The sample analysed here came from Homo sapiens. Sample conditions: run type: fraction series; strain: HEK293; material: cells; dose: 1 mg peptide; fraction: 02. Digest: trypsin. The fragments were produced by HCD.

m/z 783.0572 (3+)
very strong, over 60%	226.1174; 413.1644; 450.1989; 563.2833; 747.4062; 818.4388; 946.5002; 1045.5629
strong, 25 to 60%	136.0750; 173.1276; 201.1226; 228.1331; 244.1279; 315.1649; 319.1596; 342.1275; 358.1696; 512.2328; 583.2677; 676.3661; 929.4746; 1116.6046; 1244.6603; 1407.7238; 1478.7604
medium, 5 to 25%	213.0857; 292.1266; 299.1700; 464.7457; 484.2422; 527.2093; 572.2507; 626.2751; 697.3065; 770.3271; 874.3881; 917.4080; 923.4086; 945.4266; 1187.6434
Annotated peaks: y3 at 319.1596, y4 at 450.1989, y5 at 563.2833, y6 at 676.3661, y7 at 747.4062, y8 at 818.4388, y9 at 946.5002, y10 at 1045.5629, y11 at 1116.6046, y12 at 1187.6434, y13 at 1244.6603, y14 at 1407.7238, y15 at 1478.7604, b2 at 244.1279, b3 at 358.1696, b7 at 770.3271, y9-NH3 at 929.4746, y9-H2O++ at 464.7457, b2-H2O at 226.1174, b9-NH3 at 923.4086, int(PD) at 213.0857, int(IN) at 228.1331, int(AYG) at 292.1266, int(AVQ) at 299.1700, int(PDE) at 342.1275, int(PDEA) at 413.1644, int(PDEAV) at 512.2328, int(PDEAVA) at 583.2677, imm(Y) at 136.0750
First choice: (+43.01)-SINPDEAVAYGAAVQAAILMGDK - 99%
Calculated monoisotopic mass: 2346.1526 Da
Precursor mass error: -1.2 ppm
Share of listed intensity explained: 83%
Backbone bonds with an ion: 16 of 22
Residues the ladder does not order: S1-I2, P4-A7, G21-K23